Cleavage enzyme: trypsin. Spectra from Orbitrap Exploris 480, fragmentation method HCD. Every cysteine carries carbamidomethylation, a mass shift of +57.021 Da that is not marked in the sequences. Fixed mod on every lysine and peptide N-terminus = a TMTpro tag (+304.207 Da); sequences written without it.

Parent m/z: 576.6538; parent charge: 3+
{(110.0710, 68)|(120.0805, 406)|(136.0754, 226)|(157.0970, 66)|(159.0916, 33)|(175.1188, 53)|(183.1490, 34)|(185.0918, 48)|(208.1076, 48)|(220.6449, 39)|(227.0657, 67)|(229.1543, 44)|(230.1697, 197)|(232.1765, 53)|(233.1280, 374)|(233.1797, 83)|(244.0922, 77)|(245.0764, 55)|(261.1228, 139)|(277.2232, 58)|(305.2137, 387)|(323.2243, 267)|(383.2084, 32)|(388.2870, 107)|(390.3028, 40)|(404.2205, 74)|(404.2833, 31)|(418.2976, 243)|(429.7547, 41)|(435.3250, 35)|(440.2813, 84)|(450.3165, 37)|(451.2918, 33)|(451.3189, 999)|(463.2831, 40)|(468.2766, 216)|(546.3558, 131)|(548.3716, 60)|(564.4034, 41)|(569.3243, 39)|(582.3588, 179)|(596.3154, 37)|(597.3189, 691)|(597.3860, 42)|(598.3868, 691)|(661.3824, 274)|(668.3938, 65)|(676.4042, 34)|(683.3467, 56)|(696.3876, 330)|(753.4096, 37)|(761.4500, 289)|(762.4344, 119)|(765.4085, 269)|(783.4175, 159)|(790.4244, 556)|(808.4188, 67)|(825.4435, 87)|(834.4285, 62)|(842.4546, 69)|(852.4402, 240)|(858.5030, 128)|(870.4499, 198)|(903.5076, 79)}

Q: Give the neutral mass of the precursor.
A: The m/z less the proton mass (1.00728), all multiplied by 3, is 1726.940 Da.

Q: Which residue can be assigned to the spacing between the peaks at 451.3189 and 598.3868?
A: Delta = 147.0679; match: phenylalanine (F) (residue mass 147.0684).

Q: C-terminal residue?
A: Lysine, symbol K.

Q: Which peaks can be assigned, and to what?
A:
mz,ion
451.3189,y1+ +K
598.3868,y2+ +F
761.4500,y3+ +Y
858.5030,y4+ +P
429.7547,y4++
468.2766,b1+ +Y
597.3189,b2+ +E
696.3876,b3+ +V
783.4175,b4+ +S
870.4499,b5+ +S
765.4085,b4-H2O+
852.4402,b5-H2O+
440.2813,a1+
569.3243,a2+
668.3938,a3+
842.4546,a5+
157.0970,int. SP-CO
185.0918,int. SP
233.1280,int. PY-CO
261.1228,int. PY
120.0805,imm. F
136.0754,imm. Y
305.2137,tag ion

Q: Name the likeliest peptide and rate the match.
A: YEVSSPYFK
Probability correct: 99%
Runners-up: -

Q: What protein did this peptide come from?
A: Cadherin-13 (CDH13, P55290), residues 66 to 74.

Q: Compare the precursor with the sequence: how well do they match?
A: The calculated m/z is 576.6548, so the error is -1.8 ppm.